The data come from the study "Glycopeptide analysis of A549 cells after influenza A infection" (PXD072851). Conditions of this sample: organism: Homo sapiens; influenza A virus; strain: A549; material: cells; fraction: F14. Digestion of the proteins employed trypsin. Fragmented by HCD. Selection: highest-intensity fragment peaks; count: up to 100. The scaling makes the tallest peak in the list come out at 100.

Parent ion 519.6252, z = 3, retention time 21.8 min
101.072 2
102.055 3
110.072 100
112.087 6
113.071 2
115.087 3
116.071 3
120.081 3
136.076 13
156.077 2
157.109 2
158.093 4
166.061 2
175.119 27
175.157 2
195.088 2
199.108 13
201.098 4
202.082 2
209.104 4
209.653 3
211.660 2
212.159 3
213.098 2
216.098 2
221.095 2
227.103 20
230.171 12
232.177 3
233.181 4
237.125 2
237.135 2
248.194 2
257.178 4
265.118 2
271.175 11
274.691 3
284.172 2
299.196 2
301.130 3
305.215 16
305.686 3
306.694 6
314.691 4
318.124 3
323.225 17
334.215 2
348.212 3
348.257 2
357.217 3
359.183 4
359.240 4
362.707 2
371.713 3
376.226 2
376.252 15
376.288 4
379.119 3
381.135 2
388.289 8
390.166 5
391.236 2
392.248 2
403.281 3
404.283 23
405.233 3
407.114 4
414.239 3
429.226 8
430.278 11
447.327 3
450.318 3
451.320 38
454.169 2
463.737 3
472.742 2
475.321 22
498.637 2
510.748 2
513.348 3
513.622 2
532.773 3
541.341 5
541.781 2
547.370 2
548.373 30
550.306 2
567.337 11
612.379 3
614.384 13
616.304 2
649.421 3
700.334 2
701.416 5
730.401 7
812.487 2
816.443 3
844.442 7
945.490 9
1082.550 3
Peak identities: 110.072 [immonium H]; 112.087 [immonium R-17]; 136.076 [immonium Y]; 157.109 [y1-18]; 158.093 [y1-17]; 175.119 [y1]; 209.104 [internal HA]; 216.098 [internal TN]; 237.135 [internal VH]; 271.175 [y2-17]; 284.172 [y5^2]; 301.130 [internal YH]; 305.215 [cleaved tag]; 306.694 [b3^2]; 348.212 [b4-18^2]; 348.257 [a1]; 357.217 [b4^2]; 359.240 [y3]; 376.252 [b1]; 405.233 [b5-18^2]; 414.239 [b5^2]; 430.278 [y4]; 447.327 [a2]; 475.321 [b2]; 513.622 [p-18^3]; 532.773 [y9-18^2]; 541.781 [y9^2]; 550.306 [y5-17]; 567.337 [y5]; 612.379 [b3]; 730.401 [y6]; 844.442 [y7]; 945.490 [y8]; 1082.550 [y9]
First choice: (tmtpro)-AVHTNYHAALR
Estimated confidence: 99%
Modifications: a TMTpro tag on the N-terminus | Formula: C63[13C]7H110N20[15N]2O18 | Calculated mass: 1555.8544 Da | Cleavages seen: 9 of 10 | From protein: 4'-phosphopantetheine phosphatase (PANK4, Q9NVE7) | Position in protein: 729-739 | Organism: Homo sapiens | Observed mass: 1555.854 Da